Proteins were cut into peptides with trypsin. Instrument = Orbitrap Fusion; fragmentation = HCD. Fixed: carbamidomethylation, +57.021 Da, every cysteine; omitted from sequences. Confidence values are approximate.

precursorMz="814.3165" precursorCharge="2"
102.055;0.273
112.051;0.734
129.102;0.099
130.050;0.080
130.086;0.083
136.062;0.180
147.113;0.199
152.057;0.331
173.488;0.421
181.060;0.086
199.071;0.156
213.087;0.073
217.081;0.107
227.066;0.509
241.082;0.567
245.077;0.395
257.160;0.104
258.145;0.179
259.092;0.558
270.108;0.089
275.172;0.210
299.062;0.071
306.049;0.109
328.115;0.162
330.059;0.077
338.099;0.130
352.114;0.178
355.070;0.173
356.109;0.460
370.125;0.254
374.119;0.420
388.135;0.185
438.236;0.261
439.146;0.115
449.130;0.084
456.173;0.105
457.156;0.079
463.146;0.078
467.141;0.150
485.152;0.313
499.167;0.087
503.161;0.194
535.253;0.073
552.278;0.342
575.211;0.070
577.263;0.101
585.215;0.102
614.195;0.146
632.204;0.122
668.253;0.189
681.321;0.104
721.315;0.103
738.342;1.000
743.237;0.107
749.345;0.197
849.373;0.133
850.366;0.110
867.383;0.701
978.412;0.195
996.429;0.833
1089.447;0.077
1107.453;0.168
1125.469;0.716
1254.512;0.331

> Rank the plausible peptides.
EDEEEEEGENYQK
How sure: 0.99

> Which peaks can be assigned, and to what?
147.113  y1
275.172  y2
438.236  y3
552.278  y4
681.321  y5
738.342  y6
867.383  y7
996.429  y8
1125.469  y9
1254.512  y10
245.077  b2
374.119  b3
503.161  b4
632.204  b5
129.102  y1-H2O
130.086  y1-NH3
257.160  y2-H2O
258.145  y2-NH3
535.253  y4-NH3
721.315  y6-NH3
849.373  y7-H2O
850.366  y7-NH3
978.412  y8-H2O
1107.453  y9-H2O
227.066  b2-H2O
356.109  b3-H2O
485.152  b4-H2O
614.195  b5-H2O
743.237  b6-H2O
102.055  a1
217.081  a2
241.082  internal EE-H2O
259.092  internal EE
370.125  internal EEE-H2O
388.135  internal EEE

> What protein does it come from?
Secretogranin-1 (CHGB, P05060), residues 163 to 175.

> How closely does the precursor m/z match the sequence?
Referenced to the computed m/z of 814.3157, the error is +0.9 ppm.

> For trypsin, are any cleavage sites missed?
There are none.